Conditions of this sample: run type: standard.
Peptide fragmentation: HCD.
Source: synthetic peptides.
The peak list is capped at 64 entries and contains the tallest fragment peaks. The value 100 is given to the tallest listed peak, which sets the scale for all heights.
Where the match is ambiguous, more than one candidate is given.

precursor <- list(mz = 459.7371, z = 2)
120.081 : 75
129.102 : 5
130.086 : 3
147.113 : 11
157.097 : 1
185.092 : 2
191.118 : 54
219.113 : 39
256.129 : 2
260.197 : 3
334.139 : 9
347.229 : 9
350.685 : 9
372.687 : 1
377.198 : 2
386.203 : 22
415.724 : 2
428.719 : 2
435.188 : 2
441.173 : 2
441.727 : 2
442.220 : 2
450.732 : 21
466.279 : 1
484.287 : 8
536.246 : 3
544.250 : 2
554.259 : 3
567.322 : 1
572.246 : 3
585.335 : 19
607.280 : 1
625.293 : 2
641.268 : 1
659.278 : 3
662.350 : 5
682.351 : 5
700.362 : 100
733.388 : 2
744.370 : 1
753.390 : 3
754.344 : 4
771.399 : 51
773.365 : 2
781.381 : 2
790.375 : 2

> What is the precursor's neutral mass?
917.460 Da, from (m/z − 1.00728) × 2.

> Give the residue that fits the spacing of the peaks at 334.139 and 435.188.
It works out to 101.049, which fits threonine (T) (residue mass 101.048).

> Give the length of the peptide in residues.
The peptide is 8 residues long.

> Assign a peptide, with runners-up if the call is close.
FADTHSLK 99%

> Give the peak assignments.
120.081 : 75 Imm-F
129.102 : 5 y1-H2O
130.086 : 3 y1-NH3
147.113 : 11 y1
157.097 : 1 unknown
185.092 : 2 unknown
191.118 : 54 a2
219.113 : 39 b2
256.129 : 2 unknown
260.197 : 3 y2
334.139 : 9 b3
347.229 : 9 y3
350.685 : 9 y6^2
372.687 : 1 unknown
377.198 : 2 y7-H2O^2
386.203 : 22 y7^2
415.724 : 2 unknown
428.719 : 2 unknown
435.188 : 2 b4
441.173 : 2 internal DTHS
441.727 : 2 unknown
442.220 : 2 unknown
450.732 : 21 precursor-H2O^2
466.279 : 1 y4-H2O
484.287 : 8 y4
536.246 : 3 unknown
544.250 : 2 a5
554.259 : 3 unknown
567.322 : 1 y5-H2O
572.246 : 3 b5
585.335 : 19 y5
607.280 : 1 unknown
625.293 : 2 unknown
641.268 : 1 b6-H2O
659.278 : 3 b6
662.350 : 5 unknown
682.351 : 5 y6-H2O
700.362 : 100 y6
733.388 : 2 unknown
744.370 : 1 unknown
753.390 : 3 y7-H2O
754.344 : 4 b7-H2O
771.399 : 51 y7
773.365 : 2 unknown
781.381 : 2 unknown
790.375 : 2 unknown

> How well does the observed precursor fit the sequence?
With a calculated m/z of 459.7376, the error comes to -1.1 ppm.

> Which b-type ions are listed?
b2, b3, b4, b5 and b6.

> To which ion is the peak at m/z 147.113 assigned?
The signal at m/z 147.113 is annotated y1: the last residue (K), charge 1+.